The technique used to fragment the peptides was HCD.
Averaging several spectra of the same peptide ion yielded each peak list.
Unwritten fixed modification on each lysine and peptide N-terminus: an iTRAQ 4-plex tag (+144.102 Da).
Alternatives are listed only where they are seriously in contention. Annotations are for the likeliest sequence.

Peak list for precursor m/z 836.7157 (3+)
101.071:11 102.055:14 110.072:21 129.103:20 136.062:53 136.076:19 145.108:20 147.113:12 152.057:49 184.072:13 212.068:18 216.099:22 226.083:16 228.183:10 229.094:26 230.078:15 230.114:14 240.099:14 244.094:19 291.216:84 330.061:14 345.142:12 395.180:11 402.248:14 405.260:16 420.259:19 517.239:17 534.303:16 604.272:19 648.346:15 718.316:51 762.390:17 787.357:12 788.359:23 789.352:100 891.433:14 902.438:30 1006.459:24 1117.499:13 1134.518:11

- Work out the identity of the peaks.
  y1 +K (291.216), y2 +E (420.259), y3 +N (534.303), y4 +N (648.346), y5 +N (762.390), y6 +E (891.433), y7 +D (1006.459), y8 +Q (1134.518), b3 +ENE (517.239), b4 +S (604.272), b5 +N (718.316), b6 +A (789.352), b7 +I (902.438), y2-18 (402.248), int(TN) (216.099), int(NE-18) (226.083), int(NN) (229.094), int(NE) (244.094), int(TNE) (345.142), imm Q (101.071), imm E (102.055), cleaved tag (145.108)

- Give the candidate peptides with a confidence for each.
  ENESNAITNEQQDENNNEK, probability 99%

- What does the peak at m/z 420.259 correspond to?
  m/z: 420.259 | Ion: y2 | Description: the last 2 residues (EK), charge 1+